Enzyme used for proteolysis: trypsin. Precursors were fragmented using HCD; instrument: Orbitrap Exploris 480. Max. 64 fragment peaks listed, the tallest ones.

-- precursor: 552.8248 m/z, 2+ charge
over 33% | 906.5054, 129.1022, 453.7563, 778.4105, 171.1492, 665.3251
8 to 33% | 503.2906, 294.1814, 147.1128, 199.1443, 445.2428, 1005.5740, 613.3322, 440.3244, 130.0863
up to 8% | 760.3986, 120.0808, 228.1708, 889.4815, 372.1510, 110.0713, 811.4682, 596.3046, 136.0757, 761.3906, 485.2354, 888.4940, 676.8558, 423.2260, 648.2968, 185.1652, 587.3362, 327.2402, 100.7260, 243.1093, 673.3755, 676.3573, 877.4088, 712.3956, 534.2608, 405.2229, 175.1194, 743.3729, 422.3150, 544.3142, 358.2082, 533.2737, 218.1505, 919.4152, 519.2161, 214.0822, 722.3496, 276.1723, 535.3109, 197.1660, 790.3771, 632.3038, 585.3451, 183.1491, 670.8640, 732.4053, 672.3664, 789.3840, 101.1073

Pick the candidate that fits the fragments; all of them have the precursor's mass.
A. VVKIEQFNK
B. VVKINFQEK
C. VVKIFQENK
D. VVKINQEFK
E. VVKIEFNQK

Answer: D (VVKINQEFK). Matching b and y ions: 10 for A, 10 for B, 10 for C, 13 for D and 10 for E.

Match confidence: high, 99%
Peaks accounted for: imm. K (101.1073), imm. F (120.0808), y1-H2O (129.1022), y1-NH3 (130.0863), y1 (147.1128), a2 (171.1492), b2 (199.1443), int VK (228.1708), int NQ (243.1093), y2-H2O (276.1723), y2 (294.1814), b3 (327.2402), int NQE (372.1510), b4-H2O (422.3150), y3 (423.2260), b4 (440.3244), y7-NH3²⁺ (445.2428), y7²⁺ (453.7563), int INQE (485.2354), y8²⁺ (503.2906), y4-H2O (533.2737), y4-NH3 (534.2608), p-NH3²⁺ (544.3142), y5-NH3 (648.2968), y5 (665.3251), y6-H2O (760.3986), y6-NH3 (761.3906), y6 (778.4105), b7 (811.4682), y7-H2O (888.4940), y7-NH3 (889.4815), y7 (906.5054), y8 (1005.5740)